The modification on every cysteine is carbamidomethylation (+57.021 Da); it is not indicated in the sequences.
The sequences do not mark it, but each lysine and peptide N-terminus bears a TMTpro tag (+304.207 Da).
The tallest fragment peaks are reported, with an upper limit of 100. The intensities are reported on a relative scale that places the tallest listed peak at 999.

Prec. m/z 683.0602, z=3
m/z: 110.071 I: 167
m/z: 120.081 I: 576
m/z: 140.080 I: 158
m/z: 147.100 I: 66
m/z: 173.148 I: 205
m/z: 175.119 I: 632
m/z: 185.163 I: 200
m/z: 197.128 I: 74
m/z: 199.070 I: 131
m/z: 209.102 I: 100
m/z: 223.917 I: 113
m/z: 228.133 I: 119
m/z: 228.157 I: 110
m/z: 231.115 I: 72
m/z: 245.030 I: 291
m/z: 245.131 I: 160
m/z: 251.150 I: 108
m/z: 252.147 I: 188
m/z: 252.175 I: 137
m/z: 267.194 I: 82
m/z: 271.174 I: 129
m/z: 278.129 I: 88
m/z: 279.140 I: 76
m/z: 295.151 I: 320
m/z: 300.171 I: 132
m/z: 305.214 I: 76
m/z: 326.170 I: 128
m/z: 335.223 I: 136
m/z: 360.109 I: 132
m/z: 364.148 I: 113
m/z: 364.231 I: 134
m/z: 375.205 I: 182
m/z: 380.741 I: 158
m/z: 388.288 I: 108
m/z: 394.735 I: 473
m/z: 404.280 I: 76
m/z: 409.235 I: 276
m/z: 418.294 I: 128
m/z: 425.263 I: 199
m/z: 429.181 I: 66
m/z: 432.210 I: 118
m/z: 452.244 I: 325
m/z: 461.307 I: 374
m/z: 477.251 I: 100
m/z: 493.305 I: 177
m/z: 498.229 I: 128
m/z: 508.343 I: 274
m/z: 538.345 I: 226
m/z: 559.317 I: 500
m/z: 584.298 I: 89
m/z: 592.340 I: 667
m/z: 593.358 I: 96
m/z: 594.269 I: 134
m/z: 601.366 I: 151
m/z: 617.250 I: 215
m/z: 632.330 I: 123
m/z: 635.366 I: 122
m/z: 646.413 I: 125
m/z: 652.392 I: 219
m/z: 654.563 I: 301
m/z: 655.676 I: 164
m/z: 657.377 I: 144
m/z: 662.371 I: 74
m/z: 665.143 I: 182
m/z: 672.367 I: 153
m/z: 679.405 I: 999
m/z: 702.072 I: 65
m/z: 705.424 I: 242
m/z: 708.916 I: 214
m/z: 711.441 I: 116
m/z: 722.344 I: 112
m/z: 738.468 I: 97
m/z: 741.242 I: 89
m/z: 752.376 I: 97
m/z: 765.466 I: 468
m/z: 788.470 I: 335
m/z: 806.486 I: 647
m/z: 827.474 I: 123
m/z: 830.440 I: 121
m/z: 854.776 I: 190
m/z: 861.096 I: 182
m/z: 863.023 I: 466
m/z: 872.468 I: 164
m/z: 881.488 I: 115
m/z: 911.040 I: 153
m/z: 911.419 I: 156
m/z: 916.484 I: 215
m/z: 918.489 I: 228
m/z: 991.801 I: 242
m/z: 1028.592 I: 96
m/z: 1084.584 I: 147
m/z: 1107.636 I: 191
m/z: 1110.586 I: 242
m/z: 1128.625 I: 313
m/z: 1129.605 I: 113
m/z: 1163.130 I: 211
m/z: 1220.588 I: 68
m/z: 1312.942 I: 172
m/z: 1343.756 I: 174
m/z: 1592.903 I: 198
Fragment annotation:
y1	175.119
y3	425.263
y4	538.345
y5	652.392
y6	765.466
y9	1128.625
b1	404.280
b2	461.307
b3	592.340
b4	705.424
b5	806.486
y2-NH3	295.151
y5-NH3	635.366
y9-H2O	1110.586
b5-H2O	788.470
int. TDF	364.148
int. ILH	364.231
H immonium	110.071
F immonium	120.081
intact tag	305.214
ID: VGMLTITDFINILHR (high, 99%)
Modified residues: only the fixed ones; Molecular formula: C87[13C]7H156N22[15N]2O24S; Precursor error: -1.6 ppm; Intensity explained: 31%; Backbone bonds with an ion: 11 of 14; Measured neutral mass: 2046.159 Da; Specificity: one end was not made by the enzyme; Order not shown by the fragments: T7-F9, L13-H14

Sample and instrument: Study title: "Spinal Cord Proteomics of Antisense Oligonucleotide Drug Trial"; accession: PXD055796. Organism: Homo sapiens. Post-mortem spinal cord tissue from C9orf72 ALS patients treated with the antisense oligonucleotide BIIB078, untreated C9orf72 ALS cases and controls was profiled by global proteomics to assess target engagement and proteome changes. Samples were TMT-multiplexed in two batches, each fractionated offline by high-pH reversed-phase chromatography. Sample conditions: run type: fraction series; material: spinal cord tissue; extract: high-pH reversed-phase peptide fraction; fraction: 57. Proteolysis was carried out with trypsin. Data were collected with HCD fragmentation on Orbitrap Astral.